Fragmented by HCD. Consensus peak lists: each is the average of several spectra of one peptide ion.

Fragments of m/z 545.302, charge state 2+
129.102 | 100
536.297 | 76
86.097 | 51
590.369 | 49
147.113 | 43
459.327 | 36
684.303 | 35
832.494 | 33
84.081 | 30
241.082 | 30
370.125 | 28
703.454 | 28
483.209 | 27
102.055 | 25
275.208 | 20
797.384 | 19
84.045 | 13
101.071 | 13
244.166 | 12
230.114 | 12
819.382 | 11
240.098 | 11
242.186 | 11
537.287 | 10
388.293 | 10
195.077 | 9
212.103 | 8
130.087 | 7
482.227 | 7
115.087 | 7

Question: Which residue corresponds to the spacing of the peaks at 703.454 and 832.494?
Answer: The match is glutamate (E): gap 129.040, residue mass 129.043.

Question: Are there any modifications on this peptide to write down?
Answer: No.

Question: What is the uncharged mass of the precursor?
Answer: 1088.589 Da, the result of (m/z minus 1.00728) times 2.

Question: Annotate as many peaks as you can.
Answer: y(1) +K at 147.113, y(2) +K at 275.208, y(3) +L at 388.293, y(4) +A at 459.327, y(5) +M at 590.369, y(6) +L at 703.454, y(7) +E at 832.494, y(1)-H2O at 129.102, y(1)-NH3 at 130.087, b(2)-H2O at 240.098, b(2)-NH3 at 241.082, b(3)-NH3 at 370.125, b(4)-H2O at 482.227, b(4)-NH3 at 483.209, b(6)-H2O at 684.303, b(7)-H2O at 797.384, a(1) at 101.071, a(2) at 230.114, precursor-H2O²⁺ at 536.297, internal LK at 242.186, imm E-H2O at 84.045, imm K-NH3 at 84.081, imm L/I at 86.097, imm E at 102.055

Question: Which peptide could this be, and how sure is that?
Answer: QEELMALKK
ID confidence: 0.99

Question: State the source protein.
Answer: Keratin, type I cytoskeletal 9 (KRT9, P35527), residues 282 to 290.

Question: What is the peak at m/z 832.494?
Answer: That peak, m/z 832.494, is y(7): the last 7 residues (ELMALKK), charge 1+.